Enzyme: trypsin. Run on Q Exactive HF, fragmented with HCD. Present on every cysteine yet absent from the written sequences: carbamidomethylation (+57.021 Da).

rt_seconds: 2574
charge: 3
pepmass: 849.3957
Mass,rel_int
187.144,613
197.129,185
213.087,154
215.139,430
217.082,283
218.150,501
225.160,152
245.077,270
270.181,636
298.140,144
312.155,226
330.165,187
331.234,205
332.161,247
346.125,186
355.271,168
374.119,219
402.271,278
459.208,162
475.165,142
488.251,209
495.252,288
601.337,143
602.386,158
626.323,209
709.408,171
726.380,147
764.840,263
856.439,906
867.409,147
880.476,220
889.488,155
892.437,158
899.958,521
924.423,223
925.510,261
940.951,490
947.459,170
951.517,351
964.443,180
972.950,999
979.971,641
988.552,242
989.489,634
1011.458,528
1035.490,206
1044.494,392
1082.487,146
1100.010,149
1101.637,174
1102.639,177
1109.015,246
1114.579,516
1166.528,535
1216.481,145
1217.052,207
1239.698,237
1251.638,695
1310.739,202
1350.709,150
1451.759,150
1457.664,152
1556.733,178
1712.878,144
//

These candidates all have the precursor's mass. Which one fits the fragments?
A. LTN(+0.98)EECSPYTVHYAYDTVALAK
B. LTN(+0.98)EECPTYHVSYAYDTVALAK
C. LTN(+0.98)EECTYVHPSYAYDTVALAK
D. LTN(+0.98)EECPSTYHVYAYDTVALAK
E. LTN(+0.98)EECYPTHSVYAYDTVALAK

A - LTN(+0.98)EECSPYTVHYAYDTVALAK. Series b and y, matched ions: 22 for A, 16 for B, 16 for C, 17 for D and 16 for E.

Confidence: confident
Peak annotations: 187.144 (a2), 197.129 (b2-H2O), 215.139 (b2), 217.082 (internal TN(+0.98)), 218.150 (y2), 245.077 (internal N(+0.98)E), 312.155 (b3-H2O), 330.165 (b3), 331.234 (y3), 346.125 (internal TN(+0.98)E), 374.119 (internal N(+0.98)EE), 402.271 (y4), 459.208 (b4), 475.165 (internal TN(+0.98)EE), 602.386 (y6), 626.323 (y11 2+), 726.380 (y13 2+), 856.439 (y15 2+), 880.476 (y8), 899.958 (y16 2+), 951.517 (y9), 979.971 (y17 2+), 1035.490 (y18-H2O 2+), 1044.494 (y18 2+), 1100.010 (y19-H2O 2+), 1109.015 (y19 2+), 1114.579 (y10), 1166.528 (y20 2+), 1217.052 (y21 2+), 1251.638 (y11), 1350.709 (y12), 1451.759 (y13)